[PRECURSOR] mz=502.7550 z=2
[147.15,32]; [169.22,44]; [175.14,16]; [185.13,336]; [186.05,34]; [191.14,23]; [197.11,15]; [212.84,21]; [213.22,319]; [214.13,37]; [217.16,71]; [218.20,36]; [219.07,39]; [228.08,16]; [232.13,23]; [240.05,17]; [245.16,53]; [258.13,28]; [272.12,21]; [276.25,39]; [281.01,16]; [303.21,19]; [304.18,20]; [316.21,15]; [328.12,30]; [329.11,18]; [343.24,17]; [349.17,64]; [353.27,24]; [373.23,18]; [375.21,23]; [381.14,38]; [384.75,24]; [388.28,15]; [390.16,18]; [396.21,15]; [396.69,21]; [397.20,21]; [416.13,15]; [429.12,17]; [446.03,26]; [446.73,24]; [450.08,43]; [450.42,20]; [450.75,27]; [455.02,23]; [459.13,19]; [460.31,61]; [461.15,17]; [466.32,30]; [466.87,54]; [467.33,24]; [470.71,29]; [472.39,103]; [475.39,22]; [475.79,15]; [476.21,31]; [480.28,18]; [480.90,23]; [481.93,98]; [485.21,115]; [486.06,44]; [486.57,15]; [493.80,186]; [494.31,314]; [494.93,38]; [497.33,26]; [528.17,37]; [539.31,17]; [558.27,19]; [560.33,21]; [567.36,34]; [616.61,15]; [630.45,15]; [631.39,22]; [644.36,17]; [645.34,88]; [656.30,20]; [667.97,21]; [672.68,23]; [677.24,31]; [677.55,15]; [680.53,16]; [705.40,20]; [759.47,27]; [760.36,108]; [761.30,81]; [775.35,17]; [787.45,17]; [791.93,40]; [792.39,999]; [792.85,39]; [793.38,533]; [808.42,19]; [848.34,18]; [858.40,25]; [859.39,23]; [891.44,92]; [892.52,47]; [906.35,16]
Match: IVDNDVMAK (99%)
Mods: none
Elemental formula: C42H73N11O15S
Calculated monoisotopic mass: 1003.5008 Da
Error: -5.4 ppm
Share of listed intensity explained: 39%
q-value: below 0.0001
Source protein: Uncharacterized protein (AB1Y20_022964, A0AB34JF98)
Protein positions: 157-165
Peak assignments: 792.39: y7, 185.13: a2, 213.22: b2, 493.80: precursor-H2O^2, 891.44: y8, 349.17: y3, 892.52: y8 isotope, 218.20: y2, 147.15: y1, 328.12: b3, 858.40: b8, 656.30: b6

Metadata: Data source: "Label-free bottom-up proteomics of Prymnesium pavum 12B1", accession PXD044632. The sample derives from Prymnesium parvum. The sample: strain: 12B1; material: lyophilized cell pellet; extract: tryptic peptides (urea/SDS lysate). Digested with trypsin. Fragmentation by CID; spectra measured on Orbitrap Fusion. Fragments were measured at unit resolution, so match them within 0.5 m/z.